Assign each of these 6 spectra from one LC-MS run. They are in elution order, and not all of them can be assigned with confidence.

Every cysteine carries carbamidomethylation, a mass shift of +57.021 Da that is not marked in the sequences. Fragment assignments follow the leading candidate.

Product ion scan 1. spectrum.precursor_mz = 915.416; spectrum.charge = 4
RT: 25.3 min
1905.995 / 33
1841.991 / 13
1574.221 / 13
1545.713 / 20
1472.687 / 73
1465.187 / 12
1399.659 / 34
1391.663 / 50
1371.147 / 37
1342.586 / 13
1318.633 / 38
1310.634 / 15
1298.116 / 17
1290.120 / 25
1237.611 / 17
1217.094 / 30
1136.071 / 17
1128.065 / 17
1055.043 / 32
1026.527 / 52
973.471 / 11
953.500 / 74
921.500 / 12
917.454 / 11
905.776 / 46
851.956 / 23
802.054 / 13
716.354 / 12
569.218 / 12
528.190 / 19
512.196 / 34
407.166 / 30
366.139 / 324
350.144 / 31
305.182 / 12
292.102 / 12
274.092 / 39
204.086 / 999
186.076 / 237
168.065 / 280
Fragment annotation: no ion series assigned
What it could be: no confident match

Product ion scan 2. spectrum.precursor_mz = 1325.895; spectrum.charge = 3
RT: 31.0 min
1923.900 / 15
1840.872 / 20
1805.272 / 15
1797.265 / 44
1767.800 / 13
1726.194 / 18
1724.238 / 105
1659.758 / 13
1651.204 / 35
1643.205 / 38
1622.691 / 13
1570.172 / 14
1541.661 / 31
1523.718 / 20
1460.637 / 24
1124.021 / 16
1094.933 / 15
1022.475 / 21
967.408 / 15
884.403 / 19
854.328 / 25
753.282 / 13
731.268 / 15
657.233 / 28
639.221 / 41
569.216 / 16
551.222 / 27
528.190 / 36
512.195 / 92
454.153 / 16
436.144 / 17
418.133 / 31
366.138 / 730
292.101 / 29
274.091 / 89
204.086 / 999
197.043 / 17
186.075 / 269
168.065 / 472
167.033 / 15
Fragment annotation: 551.222 y4; 753.282 y6 +SD; 854.328 y7 +T; 967.408 y8 +L; 168.065 oxonium HexNAc-2H2O; 186.075 oxonium HexNAc-H2O; 204.086 oxonium HexNAc; 366.138 oxonium HexHexNAc; 512.195 oxonium HexHexNAcFuc; 528.190 oxonium Hex2HexNAc; 1022.475 Y1^2+; 1124.021 Y2^2+; 1840.872 Y0
What it could be:
1. YLPVNSSLLTSDCSER with an N-glycan of about 2134 Da, composition not settled, taking the precursor as the M+1 isotope peak: 90%

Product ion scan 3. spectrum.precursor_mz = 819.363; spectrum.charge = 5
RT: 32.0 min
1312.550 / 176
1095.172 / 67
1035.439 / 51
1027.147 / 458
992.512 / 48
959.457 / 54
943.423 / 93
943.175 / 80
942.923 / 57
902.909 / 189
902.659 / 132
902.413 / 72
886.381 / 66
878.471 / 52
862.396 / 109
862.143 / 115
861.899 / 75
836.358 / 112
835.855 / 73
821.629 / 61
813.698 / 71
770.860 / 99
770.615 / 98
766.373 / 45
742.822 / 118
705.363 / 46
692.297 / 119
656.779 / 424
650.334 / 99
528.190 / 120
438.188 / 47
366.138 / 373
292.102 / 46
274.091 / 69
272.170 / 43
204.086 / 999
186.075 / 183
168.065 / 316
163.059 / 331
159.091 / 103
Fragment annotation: 650.334 y6; 1312.550 y12; 656.779 y12^2+; 438.188 y12^3+; 692.297 y13^2+ +A; 742.822 y14^2+ +T; 835.855 y15^2+ +W; 886.381 y16^2+ +T; 942.923 y17^2+ +L; 878.471 b9; 992.512 b10 +N; 168.065 oxonium HexNAc-2H2O; 186.075 oxonium HexNAc-H2O; 204.086 oxonium HexNAc; 366.138 oxonium HexHexNAc; 528.190 oxonium Hex2HexNAc; 770.615 Y1^4+; 861.899 Y3^4+; 902.413 Y4^4+; 959.457 Y0^3+; 1027.147 Y1^3+; 159.091 Imm-W; 770.860 Y1^4+ M+1; 836.358 y15^2+ M+1; 862.143 Y3^4+ M+1; 862.396 Y3^4+ M+2; 902.659 Y4^4+ M+1; 902.909 Y4^4+ M+2; 943.423 y17^2+ M+1
What it could be:
1. AEIHGGSLINLTWTAPGDDYDHGTAHK with an N-glycan of about 1216 Da, composition not settled: 90%

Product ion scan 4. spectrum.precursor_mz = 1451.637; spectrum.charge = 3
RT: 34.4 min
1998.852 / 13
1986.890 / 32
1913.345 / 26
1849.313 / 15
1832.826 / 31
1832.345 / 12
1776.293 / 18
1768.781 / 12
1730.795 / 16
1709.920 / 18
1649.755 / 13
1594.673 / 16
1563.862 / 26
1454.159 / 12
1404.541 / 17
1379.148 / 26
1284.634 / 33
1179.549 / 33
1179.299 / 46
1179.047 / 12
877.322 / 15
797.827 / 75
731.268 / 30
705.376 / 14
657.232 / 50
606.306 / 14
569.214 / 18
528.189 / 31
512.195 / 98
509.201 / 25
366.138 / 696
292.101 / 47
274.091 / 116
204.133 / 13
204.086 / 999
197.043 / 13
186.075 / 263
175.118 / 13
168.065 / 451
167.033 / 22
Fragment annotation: no ion series assigned
What it could be: unidentified

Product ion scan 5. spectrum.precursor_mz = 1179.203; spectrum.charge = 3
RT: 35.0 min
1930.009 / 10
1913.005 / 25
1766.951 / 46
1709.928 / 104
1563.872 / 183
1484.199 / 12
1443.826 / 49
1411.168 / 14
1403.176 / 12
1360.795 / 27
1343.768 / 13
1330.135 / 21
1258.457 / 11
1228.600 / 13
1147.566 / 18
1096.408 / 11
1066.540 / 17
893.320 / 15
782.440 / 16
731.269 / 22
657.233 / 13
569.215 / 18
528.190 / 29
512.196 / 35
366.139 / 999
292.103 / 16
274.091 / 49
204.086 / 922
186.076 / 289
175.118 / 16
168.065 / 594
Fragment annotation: no ion series assigned
What it could be: not identified

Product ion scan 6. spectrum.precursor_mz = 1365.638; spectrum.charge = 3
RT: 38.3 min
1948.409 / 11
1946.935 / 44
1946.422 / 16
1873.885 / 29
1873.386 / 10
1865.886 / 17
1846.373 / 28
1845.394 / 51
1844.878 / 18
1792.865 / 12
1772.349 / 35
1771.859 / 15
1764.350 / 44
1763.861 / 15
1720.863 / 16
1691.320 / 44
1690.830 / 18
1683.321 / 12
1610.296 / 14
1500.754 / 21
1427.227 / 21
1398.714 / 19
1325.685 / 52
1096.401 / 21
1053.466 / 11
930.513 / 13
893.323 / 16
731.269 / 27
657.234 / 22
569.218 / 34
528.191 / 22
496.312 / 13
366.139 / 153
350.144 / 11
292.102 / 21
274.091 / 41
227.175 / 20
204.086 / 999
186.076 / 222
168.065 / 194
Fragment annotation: no ion series assigned
What it could be: unidentified

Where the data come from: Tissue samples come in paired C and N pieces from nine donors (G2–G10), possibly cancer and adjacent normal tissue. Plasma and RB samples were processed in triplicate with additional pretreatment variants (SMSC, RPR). The digestion used trypsin. Which fragmentation method? HCD.